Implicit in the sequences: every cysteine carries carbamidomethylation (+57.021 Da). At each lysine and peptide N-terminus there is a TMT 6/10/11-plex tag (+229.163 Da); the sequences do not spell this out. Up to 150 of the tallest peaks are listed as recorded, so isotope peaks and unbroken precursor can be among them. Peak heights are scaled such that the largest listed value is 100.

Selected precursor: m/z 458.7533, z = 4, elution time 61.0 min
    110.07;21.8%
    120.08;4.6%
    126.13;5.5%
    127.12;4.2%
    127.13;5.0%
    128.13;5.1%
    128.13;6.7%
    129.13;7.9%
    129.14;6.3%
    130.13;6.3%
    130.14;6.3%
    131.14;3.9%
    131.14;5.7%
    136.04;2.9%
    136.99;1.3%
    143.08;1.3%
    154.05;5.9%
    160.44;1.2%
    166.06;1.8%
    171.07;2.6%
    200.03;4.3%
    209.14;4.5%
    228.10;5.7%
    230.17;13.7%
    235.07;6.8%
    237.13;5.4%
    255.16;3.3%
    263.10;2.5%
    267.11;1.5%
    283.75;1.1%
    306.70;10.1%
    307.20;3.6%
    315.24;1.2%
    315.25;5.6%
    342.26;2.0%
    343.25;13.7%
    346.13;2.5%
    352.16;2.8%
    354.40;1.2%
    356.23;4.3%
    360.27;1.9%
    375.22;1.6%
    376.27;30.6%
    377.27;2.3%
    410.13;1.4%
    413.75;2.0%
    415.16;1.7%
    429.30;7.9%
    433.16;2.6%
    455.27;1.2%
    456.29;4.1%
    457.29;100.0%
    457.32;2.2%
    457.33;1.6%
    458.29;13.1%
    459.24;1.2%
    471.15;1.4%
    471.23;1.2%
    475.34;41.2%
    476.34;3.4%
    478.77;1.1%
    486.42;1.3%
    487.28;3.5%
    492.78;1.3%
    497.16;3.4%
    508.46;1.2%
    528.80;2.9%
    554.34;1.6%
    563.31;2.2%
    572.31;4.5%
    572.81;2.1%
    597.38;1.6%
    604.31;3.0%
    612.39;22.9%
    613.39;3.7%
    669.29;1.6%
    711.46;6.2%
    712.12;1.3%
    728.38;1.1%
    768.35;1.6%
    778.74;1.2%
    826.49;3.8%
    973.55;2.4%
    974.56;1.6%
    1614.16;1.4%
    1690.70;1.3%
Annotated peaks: 376.27 -> y1, 475.34 -> y2, 612.39 -> y3, 306.70 -> y3++, 711.46 -> y4, 356.23 -> y4++, 826.49 -> y5, 413.75 -> y5++, 973.55 -> y6, 487.28 -> y6++, 604.31 -> y8++, 343.25 -> b1, 554.34 -> b3, 457.33 -> y2-H2O, 572.31 -> y8-CH4SO++, 315.25 -> a1, 429.30 -> a2, 209.14 -> VH-CO internal, 235.07 -> SM[Oxidation] internal, 237.13 -> VH internal, 263.10 -> FD internal, 352.16 -> DVH internal, 410.13 -> M[Oxidation]FD internal, 497.16 -> SM[Oxidation]FD internal, 110.07 -> imm(H), 120.08 -> imm(F), 230.17 -> intact tag, 126.13 -> reporter, 127.12 -> reporter, 127.13 -> reporter, 128.13 -> reporter, 128.13 -> reporter, 129.13 -> reporter, 129.14 -> reporter, 130.13 -> reporter, 130.14 -> reporter, 131.14 -> reporter, 131.14 -> reporter, 307.20 -> y3++ isotope, 377.27 -> y1 isotope, 476.34 -> y2 isotope, 572.81 -> y8-CH4SO++ isotope, 613.39 -> y3 isotope, 974.56 -> y6 isotope
Assignment: INPASM[Oxidation]FDVHVK (80%)

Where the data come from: Species of origin: Mus musculus. Sample conditions: run type: fraction series; material: striatum; mixed conditions: vehicle + L-dopa and sitagliptin + L-dopa; fraction: fraction 09. Digested with trypsin. Instrument: Orbitrap Exploris 240 (fragmentation by HCD).